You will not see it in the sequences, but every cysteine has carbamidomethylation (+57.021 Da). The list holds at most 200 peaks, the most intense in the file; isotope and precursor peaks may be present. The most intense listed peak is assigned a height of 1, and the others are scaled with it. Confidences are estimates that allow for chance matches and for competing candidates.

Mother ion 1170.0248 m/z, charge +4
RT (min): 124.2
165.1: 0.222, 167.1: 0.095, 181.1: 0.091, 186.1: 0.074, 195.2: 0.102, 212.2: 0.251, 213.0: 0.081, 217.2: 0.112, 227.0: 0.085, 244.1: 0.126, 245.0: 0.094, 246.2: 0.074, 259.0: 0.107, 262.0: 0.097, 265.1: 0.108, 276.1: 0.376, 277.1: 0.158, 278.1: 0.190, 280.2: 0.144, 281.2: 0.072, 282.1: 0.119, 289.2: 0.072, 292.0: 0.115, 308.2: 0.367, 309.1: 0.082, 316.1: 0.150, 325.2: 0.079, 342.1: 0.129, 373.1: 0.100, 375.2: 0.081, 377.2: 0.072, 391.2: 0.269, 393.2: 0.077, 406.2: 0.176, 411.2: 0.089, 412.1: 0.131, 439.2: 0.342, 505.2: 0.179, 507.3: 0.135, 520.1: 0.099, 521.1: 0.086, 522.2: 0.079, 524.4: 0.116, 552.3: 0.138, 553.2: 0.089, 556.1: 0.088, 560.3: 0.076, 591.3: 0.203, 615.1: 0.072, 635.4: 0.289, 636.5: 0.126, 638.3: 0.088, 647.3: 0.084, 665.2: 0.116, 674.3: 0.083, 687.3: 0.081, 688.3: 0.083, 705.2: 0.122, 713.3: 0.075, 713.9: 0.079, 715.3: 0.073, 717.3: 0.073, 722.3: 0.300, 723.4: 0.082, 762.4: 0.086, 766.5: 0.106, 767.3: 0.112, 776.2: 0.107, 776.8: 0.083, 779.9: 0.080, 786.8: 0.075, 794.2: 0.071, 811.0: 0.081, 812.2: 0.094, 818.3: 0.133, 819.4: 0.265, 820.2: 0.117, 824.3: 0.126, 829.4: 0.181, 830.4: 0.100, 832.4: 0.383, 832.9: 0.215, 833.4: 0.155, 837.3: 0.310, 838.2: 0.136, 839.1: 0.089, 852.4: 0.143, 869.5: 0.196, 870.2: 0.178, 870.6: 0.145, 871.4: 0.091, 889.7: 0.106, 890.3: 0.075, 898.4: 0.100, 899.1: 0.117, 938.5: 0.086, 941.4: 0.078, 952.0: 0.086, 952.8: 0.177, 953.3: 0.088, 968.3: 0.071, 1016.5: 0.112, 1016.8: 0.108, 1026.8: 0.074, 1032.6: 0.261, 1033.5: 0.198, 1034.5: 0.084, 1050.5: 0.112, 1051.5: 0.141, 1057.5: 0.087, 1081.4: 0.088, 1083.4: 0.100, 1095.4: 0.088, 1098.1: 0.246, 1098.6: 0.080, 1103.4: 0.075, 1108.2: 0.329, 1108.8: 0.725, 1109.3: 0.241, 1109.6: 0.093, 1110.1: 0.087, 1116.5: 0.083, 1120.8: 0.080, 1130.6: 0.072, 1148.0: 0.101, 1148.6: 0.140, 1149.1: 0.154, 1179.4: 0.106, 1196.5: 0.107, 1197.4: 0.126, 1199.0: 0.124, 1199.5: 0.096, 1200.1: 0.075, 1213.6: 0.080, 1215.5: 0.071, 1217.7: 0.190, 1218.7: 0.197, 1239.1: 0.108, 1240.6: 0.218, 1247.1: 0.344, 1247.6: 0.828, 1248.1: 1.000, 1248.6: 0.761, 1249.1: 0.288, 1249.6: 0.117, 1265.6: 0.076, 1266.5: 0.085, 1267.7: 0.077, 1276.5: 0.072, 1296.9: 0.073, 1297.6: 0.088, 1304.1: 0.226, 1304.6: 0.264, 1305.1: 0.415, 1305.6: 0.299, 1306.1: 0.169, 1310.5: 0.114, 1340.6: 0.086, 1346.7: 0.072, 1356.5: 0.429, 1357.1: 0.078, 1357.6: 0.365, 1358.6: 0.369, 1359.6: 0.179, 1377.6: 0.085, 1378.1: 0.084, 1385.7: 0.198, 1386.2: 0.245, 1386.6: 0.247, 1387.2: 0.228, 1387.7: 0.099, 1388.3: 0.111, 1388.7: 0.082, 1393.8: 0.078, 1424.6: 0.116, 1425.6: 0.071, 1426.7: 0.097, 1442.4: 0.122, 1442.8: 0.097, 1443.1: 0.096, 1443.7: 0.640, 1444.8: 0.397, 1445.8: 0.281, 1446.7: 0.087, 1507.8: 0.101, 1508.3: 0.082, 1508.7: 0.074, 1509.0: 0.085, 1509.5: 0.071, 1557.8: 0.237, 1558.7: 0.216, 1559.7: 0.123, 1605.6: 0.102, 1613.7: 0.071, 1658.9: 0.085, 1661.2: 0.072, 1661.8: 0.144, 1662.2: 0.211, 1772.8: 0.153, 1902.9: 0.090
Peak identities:
y3+ +CVK	406.2
y4+ +T	507.3
y6+ +GA	635.4
y8+ +SF	869.5
y9+ +Y	1032.6
y11+ +GK	1217.7
y12+ +E	1346.7
y13+ +P	1443.7
y13++	722.3
y14+ +N	1557.8
y17+ +MDV	1902.9
y20++ +TYQ	1148.0
y22++ +PT	1247.6
y23++ +N	1304.1
y24++ +Y	1385.7
y25++ +L	1442.4
y26++ +M	1507.8
y29++ +PPL	1661.2
y29+++	1108.2
b2+ +FQ	276.1
b3+ +D	391.2
b4+ +E	520.1
b5+ +A	591.3
b9+	1095.4
b10+ +T	1196.5
b11+ +C	1356.5
b14++ +PPL	832.4
y5-H2O+	560.3
b6-H2O+	674.3
b10-NH3+	1179.4
b7+ or y8-NH3+	852.4
y6+ isotope	636.5
y9+ isotope	1033.5
y13+ isotope	1444.8
y14+ isotope	1558.7
Candidates:
* FQDEATCKDTCPPLMLYNPTTYQMDVNPEGKYSFGATCVK, probability 99%
Modifications: only the fixed ones
Explained intensity: 26%
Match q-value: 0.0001
Source protein: Epidermal growth factor receptor (Egfr, Q01279)
Protein's organism: Mus musculus
Neutral mass: 4676.070 Da
Order taken from the database: F1-Q2, T6-D9, P12-L14, P19-T20, T21-Q23, M24-V26, G30-K31, S33-F34, G35-A36, C38-K40

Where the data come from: Taxon: Mus musculus. Peptides were generated by digestion with trypsin. Expect fragment mass errors of up to 0.5 m/z.